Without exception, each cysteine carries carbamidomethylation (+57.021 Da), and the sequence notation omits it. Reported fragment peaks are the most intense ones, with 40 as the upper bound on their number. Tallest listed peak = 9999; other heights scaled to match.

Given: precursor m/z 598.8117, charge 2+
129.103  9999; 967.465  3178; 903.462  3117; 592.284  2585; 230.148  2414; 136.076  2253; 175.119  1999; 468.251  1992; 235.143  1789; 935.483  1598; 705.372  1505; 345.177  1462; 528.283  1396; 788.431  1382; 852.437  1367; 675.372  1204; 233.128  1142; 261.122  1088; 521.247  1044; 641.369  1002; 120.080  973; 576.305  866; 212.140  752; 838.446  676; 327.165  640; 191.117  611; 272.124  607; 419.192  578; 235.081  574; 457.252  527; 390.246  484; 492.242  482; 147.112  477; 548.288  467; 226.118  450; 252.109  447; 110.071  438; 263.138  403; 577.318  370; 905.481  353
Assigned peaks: 175.119: y1, 521.247: y4, 592.284: y5, 705.372: y6, 852.437: y7, 967.465: y8, 548.288: y9++, 230.148: b2, 345.177: b3, 492.242: b4, 457.252: y4-CH4SO, 641.369: y6-CH4SO, 903.462: y8-CH4SO, 212.140: b2-H2O, 327.165: b3-H2O, 120.080: Imm-F
Interpretation: TKDFLAAM(ox)QR (99%)
Modifications: oxidation on M8
Formula: C51H85N15O16S
Mass error: +5.8 ppm
Cleavages seen: 7 of 9
Residues whose order the peaks leave open: A7-Q9

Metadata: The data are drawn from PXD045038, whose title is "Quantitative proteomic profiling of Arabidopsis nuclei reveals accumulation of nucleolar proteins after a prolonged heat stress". The material is from Arabidopsis thaliana. Sample details: strain: Col-0; material: seedling nuclei; time: 15-day-old seedlings; medium: MS medium with 1% sucrose; extract: nuclear protein extract. Digestion of the proteins employed trypsin. Acquired on Q Exactive Plus.